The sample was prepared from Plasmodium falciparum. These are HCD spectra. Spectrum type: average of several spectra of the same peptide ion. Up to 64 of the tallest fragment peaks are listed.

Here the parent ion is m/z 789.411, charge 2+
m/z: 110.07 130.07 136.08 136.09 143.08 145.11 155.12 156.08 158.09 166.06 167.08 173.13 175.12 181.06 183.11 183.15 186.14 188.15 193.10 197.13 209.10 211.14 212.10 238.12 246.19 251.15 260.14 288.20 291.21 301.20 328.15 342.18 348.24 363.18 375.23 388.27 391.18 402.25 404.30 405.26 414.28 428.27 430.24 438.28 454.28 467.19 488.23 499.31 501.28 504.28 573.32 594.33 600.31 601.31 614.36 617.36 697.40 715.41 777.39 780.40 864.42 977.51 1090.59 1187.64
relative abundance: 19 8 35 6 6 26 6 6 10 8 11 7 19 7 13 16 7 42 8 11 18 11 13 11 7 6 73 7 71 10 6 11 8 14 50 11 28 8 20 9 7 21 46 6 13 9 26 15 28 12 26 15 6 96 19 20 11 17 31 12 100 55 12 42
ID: (+144.10)-DMPLLSC(+57.02)LESLR (99%)
Share of listed intensity explained: 54% | Bond coverage: 11 of 11 | Residues the ladder does not order: none
Fragment annotation:
145.11,tag ion
158.09,y1-NH3
175.12,y1
183.15,int(PL-CO)
211.14,int(PL)
260.14,b1
288.20,y2
342.18,int(MPL)
363.18,a2
375.23,y3
391.18,b2
488.23,b3
504.28,y4
573.32,a4
594.33,y10++
601.31,b4
617.36,y5
777.39,y6
780.40,p-H2O++
864.42,y7
977.51,y8
1090.59,y9
1187.64,y10